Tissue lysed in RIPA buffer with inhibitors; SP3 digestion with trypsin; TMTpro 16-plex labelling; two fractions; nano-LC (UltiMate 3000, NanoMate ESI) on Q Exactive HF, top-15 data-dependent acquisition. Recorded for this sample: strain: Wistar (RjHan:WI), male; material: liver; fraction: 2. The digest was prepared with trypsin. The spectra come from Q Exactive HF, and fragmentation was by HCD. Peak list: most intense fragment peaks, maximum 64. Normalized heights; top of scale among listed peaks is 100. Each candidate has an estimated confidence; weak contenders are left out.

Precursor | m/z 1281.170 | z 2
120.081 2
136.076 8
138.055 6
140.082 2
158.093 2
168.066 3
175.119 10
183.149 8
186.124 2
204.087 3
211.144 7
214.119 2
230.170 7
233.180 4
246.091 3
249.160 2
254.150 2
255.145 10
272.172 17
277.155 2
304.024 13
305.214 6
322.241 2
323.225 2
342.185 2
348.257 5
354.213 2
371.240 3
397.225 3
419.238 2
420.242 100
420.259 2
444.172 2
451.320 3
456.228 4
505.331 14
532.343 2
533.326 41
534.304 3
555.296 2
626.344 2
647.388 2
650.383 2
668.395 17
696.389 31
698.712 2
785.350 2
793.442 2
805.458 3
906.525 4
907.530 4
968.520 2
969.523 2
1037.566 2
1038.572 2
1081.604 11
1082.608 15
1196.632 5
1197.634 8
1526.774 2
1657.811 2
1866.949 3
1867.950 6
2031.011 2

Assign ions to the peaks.
175.119 = y1 +R, 272.172 = y2 +P, 371.240 = y3 +V, 534.304 = y4 +Y, 647.388 = y5 +L, 805.458 = y7 +GT, 968.520 = y8 +Y, 1081.604 = y9 +L, 1196.632 = y10 +D, 420.242 = b1 +(+304.21)-D, 533.326 = b2 +L, 696.389 = b3 +Y, 793.442 = b4 +P, 906.525 = b5 +L, 1037.566 = b6 +M, 158.093 = y1-NH3, 255.145 = y2-NH3, 354.213 = y3-NH3, 505.331 = a2, 668.395 = a3, 183.149 = internal PL-CO, 186.124 = internal NV-CO, 211.144 = internal PL, 214.119 = internal NV, 246.091 = internal MN, 249.160 = internal LY-CO, 277.155 = internal LY, 342.185 = internal PLM, 444.172 = internal NVDD, 456.228 = internal PLMN, 555.296 = internal PLMNV, 136.076 = immonium Y, 305.214 = whole tag, 907.530 = b5 13C, 969.523 = y8 13C, 1038.572 = b6 13C, 1082.608 = y9 13C

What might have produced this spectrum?
(+304.21)-DLYPLMNVDDLYGTLYVPR, 0.99

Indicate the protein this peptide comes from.
Sarcosine dehydrogenase, mitochondrial (Sardh, Q64380), residues 190 to 208.